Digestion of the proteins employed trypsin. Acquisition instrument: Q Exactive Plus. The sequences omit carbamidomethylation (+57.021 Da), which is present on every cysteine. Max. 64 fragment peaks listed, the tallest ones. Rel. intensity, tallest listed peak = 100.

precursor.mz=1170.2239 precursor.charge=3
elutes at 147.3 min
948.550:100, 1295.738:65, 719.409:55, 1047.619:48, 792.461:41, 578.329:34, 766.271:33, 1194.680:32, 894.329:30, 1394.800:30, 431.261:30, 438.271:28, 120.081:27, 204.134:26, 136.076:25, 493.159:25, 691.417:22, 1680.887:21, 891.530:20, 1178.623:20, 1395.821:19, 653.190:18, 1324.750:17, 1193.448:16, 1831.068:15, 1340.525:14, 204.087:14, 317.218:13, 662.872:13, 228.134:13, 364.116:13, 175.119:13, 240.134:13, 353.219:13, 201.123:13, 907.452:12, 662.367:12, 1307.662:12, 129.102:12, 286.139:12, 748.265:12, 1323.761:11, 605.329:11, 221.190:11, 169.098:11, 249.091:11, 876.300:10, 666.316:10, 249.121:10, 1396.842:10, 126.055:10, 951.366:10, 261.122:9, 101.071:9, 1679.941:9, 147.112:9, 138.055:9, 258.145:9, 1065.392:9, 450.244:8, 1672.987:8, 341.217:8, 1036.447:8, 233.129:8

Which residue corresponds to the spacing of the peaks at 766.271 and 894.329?
With a residue mass of 128.059, glutamine (Q) matches the gap of 128.058.

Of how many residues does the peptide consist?
Residues: 32.

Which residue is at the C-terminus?
That is lysine (K).

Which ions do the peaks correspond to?
101.071 -> Imm-Q, 120.081 -> Imm-F, 129.102 -> y1-H2O, 147.112 -> y1, 201.123 -> internal VT, 204.134 -> y2, 228.134 -> internal NL, 240.134 -> internal GVT-H2O, 249.091 -> b2, 249.121 -> internal TF, 258.145 -> internal GVT, 286.139 -> internal IDG, 317.218 -> y3, 364.116 -> b3, 431.261 -> y4, 493.159 -> b4, 578.329 -> y5, 653.190 -> b5, 691.417 -> y6, 748.265 -> b6-H2O, 766.271 -> b6, 792.461 -> y7, 891.530 -> y8, 894.329 -> b7, 948.550 -> y9, 1047.619 -> y10, 1065.392 -> b9, 1193.448 -> b10, 1194.680 -> y11, 1295.738 -> y12, 1340.525 -> b11, 1394.800 -> y13, 1679.941 -> y16

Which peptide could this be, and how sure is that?
TM[Oxidation]DECIQGNQFSSSDIDGLVTFVGVTLFNLGK, probability 99%

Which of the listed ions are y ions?
y1, y2, y3, y4, y5, y6, y7, y8, y9, y10, y11, y12, y13 and y16.

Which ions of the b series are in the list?
b2, b3, b4, b5, b6, b7, b9, b10 and b11.